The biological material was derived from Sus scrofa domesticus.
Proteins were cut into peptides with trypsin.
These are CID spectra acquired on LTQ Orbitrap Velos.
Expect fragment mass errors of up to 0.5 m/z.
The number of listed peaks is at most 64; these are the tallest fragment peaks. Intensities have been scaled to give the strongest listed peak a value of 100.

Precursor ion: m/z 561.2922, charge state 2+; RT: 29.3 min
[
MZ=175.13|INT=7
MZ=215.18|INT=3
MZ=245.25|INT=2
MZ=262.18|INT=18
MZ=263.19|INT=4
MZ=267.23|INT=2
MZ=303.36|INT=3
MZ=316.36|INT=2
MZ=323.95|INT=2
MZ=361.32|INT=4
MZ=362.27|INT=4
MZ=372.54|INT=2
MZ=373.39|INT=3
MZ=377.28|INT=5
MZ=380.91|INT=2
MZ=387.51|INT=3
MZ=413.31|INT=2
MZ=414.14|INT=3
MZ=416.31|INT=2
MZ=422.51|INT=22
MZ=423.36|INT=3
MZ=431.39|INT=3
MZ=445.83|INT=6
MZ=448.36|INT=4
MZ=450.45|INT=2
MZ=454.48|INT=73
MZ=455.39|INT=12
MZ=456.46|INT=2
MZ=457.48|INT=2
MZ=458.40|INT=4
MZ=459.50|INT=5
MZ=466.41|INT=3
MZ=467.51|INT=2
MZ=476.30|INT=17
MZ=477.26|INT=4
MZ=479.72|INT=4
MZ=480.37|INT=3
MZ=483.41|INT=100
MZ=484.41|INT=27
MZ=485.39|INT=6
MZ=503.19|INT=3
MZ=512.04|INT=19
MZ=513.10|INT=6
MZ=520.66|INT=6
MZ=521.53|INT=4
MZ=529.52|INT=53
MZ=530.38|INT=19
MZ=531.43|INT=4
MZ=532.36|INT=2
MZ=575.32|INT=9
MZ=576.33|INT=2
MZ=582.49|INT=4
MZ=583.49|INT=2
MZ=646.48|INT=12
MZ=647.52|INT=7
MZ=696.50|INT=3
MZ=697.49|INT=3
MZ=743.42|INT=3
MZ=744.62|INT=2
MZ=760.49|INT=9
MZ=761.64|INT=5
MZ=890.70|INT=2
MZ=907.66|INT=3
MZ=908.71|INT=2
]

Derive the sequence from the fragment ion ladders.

Precursor at m/z 561.2922 and 2+, hence neutral mass 1120.570 Da.

Series: y; read from: C-terminus; start: water plus a proton (19.018):
y1 175.13: +156.11 = R
y2 303.36: +128.23 = K/Q
y3 450.45: +147.09 = a mass that would fit F, or M(+15.99)
y5 646.48: +196.03 = a gap that could be P + V
y6 760.49: +114.01 = N
y7 907.66: +147.17 = F
What remains between the final y ion and the whole peptide (MH+)? 213.92 = a gap that could be D + V, or L/I + T

Here is the b series, read from the N-terminus and starting from a proton (1.007):
b2 215.18: +214.17 = a gap that could be D + V, or L/I + T
b3 362.27: +147.09 = F
b4 476.30: +114.03 = N
b5 575.32: +99.02 = V

From b 575.32, y 450.45 and the neutral mass: 96.81 = P

So far the sequence reads <214.17>FNVP<147.09>(K/Q)R, with masses in place of the unread parts.

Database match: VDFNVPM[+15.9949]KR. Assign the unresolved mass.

VD accounts for the 214.17 gap (calc. 214.095).
M[+15.9949] accounts for the 147.09 gap (calc. 147.035).
Whole peptide: calculated 1120.570 Da, measured 1120.570.

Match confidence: near certain, 99%
Peak assignments:
* 175.13 = y1
* 303.36 = y2
* 450.45 = y3
* 646.48 = y5
* 760.49 = y6
* 907.66 = y7
* 454.48 = y7^2
* 512.04 = y8^2
* 215.18 = b2
* 362.27 = b3
* 476.30 = b4
* 575.32 = b5
* 743.42 = y6-NH3
* 477.26 = b4 13C
* 576.33 = b5 13C
* 647.52 = y5 13C
* 761.64 = y6 13C